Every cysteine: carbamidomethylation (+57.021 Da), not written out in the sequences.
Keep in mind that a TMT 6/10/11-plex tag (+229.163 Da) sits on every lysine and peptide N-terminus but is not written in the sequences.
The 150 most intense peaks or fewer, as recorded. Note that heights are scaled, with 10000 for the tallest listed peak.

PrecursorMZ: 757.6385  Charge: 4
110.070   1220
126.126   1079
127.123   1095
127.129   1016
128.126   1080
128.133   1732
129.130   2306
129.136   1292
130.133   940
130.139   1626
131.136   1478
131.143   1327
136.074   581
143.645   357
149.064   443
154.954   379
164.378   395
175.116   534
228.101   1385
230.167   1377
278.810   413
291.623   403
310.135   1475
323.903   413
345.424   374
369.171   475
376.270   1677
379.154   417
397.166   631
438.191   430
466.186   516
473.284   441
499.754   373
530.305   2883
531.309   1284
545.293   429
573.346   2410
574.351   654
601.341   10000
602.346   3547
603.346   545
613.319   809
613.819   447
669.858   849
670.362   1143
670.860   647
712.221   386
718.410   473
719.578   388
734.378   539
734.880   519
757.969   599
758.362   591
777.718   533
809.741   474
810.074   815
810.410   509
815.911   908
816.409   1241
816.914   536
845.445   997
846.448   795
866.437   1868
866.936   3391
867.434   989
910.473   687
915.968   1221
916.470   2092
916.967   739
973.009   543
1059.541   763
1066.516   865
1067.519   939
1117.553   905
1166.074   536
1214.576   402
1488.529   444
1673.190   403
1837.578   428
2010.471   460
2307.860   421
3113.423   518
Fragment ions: 601.341 is b(5), 602.346 is b(5) isotope, 866.936 is y(12)++ isotope, 530.305 is b(4), 573.346 is a(5), 129.130 is reporter, 916.470 is y(13)++ isotope, 866.437 is y(12)++, 128.133 is reporter, 376.270 is y(1), 130.139 is reporter, 131.136 is reporter, 310.135 is PPD internal, 230.167 is whole tag, 131.143 is reporter, 129.136 is reporter, 531.309 is b(4) isotope, 816.409 is y(11)++ isotope, 915.968 is y(13)++, 110.070 is immonium H, 670.362 is y(9)++ isotope, 127.123 is reporter, 128.126 is reporter, 126.126 is reporter, 127.129 is reporter, 845.445 is y(5), 867.434 is y(12)++ 2nd isotope, 130.133 is reporter, 1067.519 is b(10)-H2O isotope, 815.911 is y(11)++, 1066.516 is b(10)-H2O, 669.858 is y(9)++, 810.074 is y(19)+++ isotope, 613.319 is y(8)++, 846.448 is y(5) isotope, 1059.541 is y(16)++, 916.967 is y(13)++ 2nd isotope, 910.473 is b(8), 574.351 is a(5) isotope, 670.860 is y(9)++ 2nd isotope, 397.166 is PPDS internal, 136.074 is immonium Y, 603.346 is b(5) 2nd isotope, 734.378 is y(10)++, 816.914 is y(11)++ 2nd isotope, 734.880 is y(10)++ isotope, 810.410 is y(19)+++ 2nd isotope, 809.741 is y(19)+++, 613.819 is y(8)++ isotope, 473.284 is b(3)
Candidate sequences:
* ATAGAPPDSSLVTYELHSRPEQDK, 99%
Calculated monoisotopic mass: 3026.5715 Da
Mass error: -15.4 ppm
Explained intensity: 81%
Bonds covered: 12 of 23
Protein: Dynactin subunit 2 (Dctn2, Q99KJ8)
Residues: 195-218
Species: Mus musculus

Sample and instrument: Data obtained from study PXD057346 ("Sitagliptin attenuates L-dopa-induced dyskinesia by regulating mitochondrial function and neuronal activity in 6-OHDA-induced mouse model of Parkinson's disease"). Biological source: Mus musculus. Sample details: run type: fraction series; material: striatum; mixed conditions: vehicle + L-dopa and sitagliptin + L-dopa; fraction: fraction 09. Proteins were digested with trypsin. Fragmentation: HCD; instrument: Orbitrap Exploris 240.